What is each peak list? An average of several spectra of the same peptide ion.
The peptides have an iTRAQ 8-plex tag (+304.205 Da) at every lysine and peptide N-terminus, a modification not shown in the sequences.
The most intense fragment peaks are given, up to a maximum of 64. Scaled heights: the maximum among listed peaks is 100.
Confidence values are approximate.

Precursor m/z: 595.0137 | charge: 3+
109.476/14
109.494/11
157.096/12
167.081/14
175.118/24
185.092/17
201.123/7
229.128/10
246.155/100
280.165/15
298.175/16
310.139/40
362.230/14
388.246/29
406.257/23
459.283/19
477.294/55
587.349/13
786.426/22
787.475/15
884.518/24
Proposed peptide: TAPPDLPSLLLDAR
Est. probability: 99%
Formula: C73[13C]7H135N20[15N]O24
Intensity explained: 83%
Stretches of unproven order: P3-D5, P7-L9, L10-D12
Interpreted peaks: 157.10 (int(PS-CO)); 167.08 (int(PS-H2O)); 175.12 (y1); 185.09 (int(PS)); 201.12 (int(SL)); 229.13 (y2-NH3); 246.16 (y2); 280.17 (int(LPS-H2O)); 298.18 (int(LPS)); 310.14 (int(PPD)); 406.26 (b1); 459.28 (b2-H2O); 477.29 (b2); 587.35 (y5); 786.43 (b5); 884.52 (y8)

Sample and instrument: The sample originates from Arabidopsis thaliana. Fragment ions were generated by HCD.